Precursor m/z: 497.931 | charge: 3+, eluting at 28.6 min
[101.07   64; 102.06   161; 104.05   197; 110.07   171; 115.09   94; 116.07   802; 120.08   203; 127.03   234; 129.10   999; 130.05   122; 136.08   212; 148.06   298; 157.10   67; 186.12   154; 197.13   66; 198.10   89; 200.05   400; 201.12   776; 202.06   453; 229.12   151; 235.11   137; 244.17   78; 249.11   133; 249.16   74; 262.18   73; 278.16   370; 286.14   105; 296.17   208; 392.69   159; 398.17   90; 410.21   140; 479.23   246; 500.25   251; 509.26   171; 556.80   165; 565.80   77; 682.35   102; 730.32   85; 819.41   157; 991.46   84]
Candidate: RVAPEEHPTLLTE
Confidence in the match: 99%
Modified residues: none | Elemental formula: C65H106N18O22 | Backbone bonds with an ion: 6 of 12 | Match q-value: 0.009
Annotated peaks:
[101.07   64 (unknown); 102.06   161 (imm(E)); 104.05   197 (unknown); 110.07   171 (imm(H)); 115.09   94 (unknown); 116.07   802 (unknown); 120.08   203 (b2-NH3 2+); 127.03   234 (unknown); 129.10   999 (unknown); 130.05   122 (y1-H2O); 136.08   212 (unknown); 148.06   298 (y1); 157.10   67 (unknown); 186.12   154 (unknown); 197.13   66 (unknown); 198.10   89 (unknown); 200.05   400 (unknown); 201.12   776 (unknown); 202.06   453 (unknown); 229.12   151 (unknown); 235.11   137 (unknown); 244.17   78 (unknown); 249.11   133 (y2); 249.16   74 (unknown); 262.18   73 (unknown); 278.16   370 (unknown); 286.14   105 (unknown); 296.17   208 (unknown); 392.69   159 (unknown); 398.17   90 (unknown); 410.21   140 (b7 2+); 479.23   246 (unknown); 500.25   251 (b9-H2O 2+); 509.26   171 (b9 2+); 556.80   165 (b10-H2O 2+); 565.80   77 (b10 2+); 682.35   102 (b6); 730.32   85 (unknown); 819.41   157 (b7); 991.46   84 (unknown)]

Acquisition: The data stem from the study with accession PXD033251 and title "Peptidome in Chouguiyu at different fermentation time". Source organism: Siniperca chuatsi. The study profiles the peptidome of Chouguiyu, a traditional fermented mandarin fish, after 0, 4 and 8 days of fermentation, with three samples per time point. It aims to identify ACE inhibitory peptides, their precursor proteins, and the microbes whose proteases may form them. Experimental condition: material: fermented fish (Chouguiyu); treatment: spontaneous fermentation; time: 8 days fermentation; extract: peptide extract (0.01 M HCl, ethanol deproteinised). Digestion enzyme: none used. For these measurements the instrument was Q Exactive HF and fragmentation was done by HCD.